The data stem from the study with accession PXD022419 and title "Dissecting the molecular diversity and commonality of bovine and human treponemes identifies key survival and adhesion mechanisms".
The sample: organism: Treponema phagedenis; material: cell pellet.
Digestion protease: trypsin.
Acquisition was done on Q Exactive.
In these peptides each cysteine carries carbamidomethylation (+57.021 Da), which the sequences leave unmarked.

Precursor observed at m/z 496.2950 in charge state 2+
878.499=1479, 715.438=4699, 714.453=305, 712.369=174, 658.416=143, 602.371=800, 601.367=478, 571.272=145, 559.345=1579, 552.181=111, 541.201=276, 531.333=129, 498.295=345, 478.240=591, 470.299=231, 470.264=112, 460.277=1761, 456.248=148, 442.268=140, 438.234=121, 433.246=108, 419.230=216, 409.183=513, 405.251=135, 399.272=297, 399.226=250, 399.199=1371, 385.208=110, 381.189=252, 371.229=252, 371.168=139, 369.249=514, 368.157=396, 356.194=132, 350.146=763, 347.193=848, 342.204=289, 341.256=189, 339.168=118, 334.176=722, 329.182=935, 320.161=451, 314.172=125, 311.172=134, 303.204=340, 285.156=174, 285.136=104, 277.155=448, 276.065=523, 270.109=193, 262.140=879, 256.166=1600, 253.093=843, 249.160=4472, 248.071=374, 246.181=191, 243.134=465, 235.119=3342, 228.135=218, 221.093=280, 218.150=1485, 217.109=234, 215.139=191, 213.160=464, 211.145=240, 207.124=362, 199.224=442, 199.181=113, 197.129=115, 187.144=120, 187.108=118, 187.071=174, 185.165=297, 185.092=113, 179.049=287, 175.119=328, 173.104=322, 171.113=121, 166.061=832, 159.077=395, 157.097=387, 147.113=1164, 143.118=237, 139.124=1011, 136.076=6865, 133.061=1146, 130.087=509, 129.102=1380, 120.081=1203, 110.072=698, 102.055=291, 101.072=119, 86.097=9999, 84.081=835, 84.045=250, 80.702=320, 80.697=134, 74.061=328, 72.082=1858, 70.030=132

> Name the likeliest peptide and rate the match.
LYGVVLEAK (prob. 99%)

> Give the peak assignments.
72.08 [imm V], 84.05 [imm E-H2O], 84.08 [imm K-NH3], 86.10 [imm L/I], 102.06 [imm E], 129.10 [y1-H2O], 130.09 [y1-NH3], 136.08 [imm Y], 147.11 [y1], 157.10 [GV internal], 185.17 [VL-CO internal], 213.16 [VL internal], 215.14 [LE-CO internal], 218.15 [y2], 221.09 [YG internal], 243.13 [LE internal], 249.16 [a2], 256.17 [GVV internal], 277.16 [b2], 314.17 [LEA internal], 320.16 [YGV internal], 329.18 [y3-H2O], 334.18 [b3], 342.20 [VLE internal], 347.19 [y3], 369.25 [GVVL internal], 405.25 [a4], 419.23 [YGVV internal], 433.25 [b4], 442.27 [y4-H2O], 460.28 [y4], 559.35 [y5], 658.42 [y6], 715.44 [y7], 878.50 [y8]